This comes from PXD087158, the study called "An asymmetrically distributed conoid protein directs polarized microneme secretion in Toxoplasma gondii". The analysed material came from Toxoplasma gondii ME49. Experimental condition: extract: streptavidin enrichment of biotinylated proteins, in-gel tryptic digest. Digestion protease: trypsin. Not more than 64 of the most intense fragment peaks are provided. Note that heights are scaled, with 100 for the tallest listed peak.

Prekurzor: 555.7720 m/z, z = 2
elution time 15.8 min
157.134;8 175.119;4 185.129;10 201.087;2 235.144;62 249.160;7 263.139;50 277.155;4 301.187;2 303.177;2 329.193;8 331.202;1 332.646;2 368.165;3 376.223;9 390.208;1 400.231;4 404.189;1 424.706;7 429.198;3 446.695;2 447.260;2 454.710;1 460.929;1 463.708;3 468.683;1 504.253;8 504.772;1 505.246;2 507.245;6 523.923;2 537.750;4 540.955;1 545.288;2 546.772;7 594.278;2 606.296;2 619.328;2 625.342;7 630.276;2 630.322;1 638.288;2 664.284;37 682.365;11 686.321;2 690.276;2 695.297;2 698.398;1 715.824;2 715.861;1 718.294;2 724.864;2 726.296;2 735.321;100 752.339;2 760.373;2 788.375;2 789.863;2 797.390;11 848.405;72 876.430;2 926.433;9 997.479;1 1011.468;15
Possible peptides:
1. VYIAC(+57.02)NSGAR (confidence 99%)
Modifications: carbamidomethylation on C5 | Chemical formula: C46H75N15O15S | Theoretical neutral mass: 1109.5288 Da | Mass error: +0.6 ppm | Explained intensity: 77% | Backbone bonds with an ion: 8 of 9 | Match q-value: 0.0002 | Protein: Acetyl-CoA carboxylase ACC1 (ACC1, S8FE00) | Taxon: Toxoplasma gondii | Order not shown by the fragments: G8-A9
Assigned peaks:
175.12,y1 +R
303.18,y3 +GA
390.21,y4 +S
504.25,y5 +N
664.28,y6 +C(+57.02)
332.65,y6^2+
735.32,y7 +A
368.17,y7^2+
848.41,y8 +I
424.71,y8^2+
1011.47,y9 +Y
263.14,b2 +VY
376.22,b3 +I
447.26,b4 +A
718.29,y7-NH3
235.14,a2
546.77,parent-H2O^2+
157.13,internal-IA-CO
185.13,internal-IA
249.16,internal-YI-CO
277.16,internal-YI